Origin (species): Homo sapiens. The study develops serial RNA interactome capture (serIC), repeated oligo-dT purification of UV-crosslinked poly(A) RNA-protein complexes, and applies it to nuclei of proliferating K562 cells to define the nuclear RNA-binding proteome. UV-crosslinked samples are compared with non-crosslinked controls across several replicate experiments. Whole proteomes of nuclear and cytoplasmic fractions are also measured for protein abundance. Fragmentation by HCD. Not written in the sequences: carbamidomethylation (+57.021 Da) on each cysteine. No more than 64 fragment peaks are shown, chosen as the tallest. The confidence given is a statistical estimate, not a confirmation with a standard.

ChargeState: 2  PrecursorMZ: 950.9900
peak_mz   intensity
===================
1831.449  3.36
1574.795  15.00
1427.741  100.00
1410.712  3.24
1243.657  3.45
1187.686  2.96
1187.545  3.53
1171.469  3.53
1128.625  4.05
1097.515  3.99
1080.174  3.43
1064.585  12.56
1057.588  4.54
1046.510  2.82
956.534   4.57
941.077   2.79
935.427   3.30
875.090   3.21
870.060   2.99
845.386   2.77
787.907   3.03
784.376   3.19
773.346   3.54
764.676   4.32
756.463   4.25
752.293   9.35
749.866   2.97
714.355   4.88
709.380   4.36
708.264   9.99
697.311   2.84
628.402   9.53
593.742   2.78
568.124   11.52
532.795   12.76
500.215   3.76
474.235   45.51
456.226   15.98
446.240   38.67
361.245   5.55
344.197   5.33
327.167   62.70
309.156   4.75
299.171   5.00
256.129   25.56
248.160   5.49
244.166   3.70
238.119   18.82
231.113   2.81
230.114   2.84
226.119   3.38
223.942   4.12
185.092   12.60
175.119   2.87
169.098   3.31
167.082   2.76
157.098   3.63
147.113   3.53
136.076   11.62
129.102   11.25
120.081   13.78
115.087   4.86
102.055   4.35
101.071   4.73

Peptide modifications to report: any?
No reportable modification.

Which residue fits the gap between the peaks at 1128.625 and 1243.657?
Delta = 115.032; match: aspartate (D) (residue mass 115.027).

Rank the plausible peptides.
PSAAFPSDATAEQGPILTK [very high, 99%]

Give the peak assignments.
101.071 → Imm-Q
102.055 → Imm-E
120.081 → Imm-F
129.102 → y1-H2O
147.113 → y1
157.098 → a2
167.082 → b2-H2O
185.092 → b2
230.114 → internal-SAA
238.119 → b3-H2O
248.160 → y2
256.129 → b3
299.171 → a4
309.156 → b4-H2O
327.167 → b4
361.245 → y3
446.240 → a5
456.226 → b5-H2O
474.235 → b5
628.402 → y6
756.463 → y7
773.346 → b8
787.907 → y15 2+
956.534 → y9
1057.588 → y10
1128.625 → y11
1243.657 → y12
1410.712 → y14-NH3
1427.741 → y14
1574.795 → y15

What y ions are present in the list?
y1, y2, y3, y6, y7, y9, y10, y11, y12, y14 and y15.

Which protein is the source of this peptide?
Interleukin enhancer-binding factor 3 (ILF3, Q12906), residues 505 to 523.

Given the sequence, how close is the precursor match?
The calculated m/z equals 950.9862; accordingly, the error equals +4.0 ppm.

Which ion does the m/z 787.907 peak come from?
Peak m/z 787.907 -> y15 2+: the last 15 residues (FPSDATAEQGPILTK), charge 2+.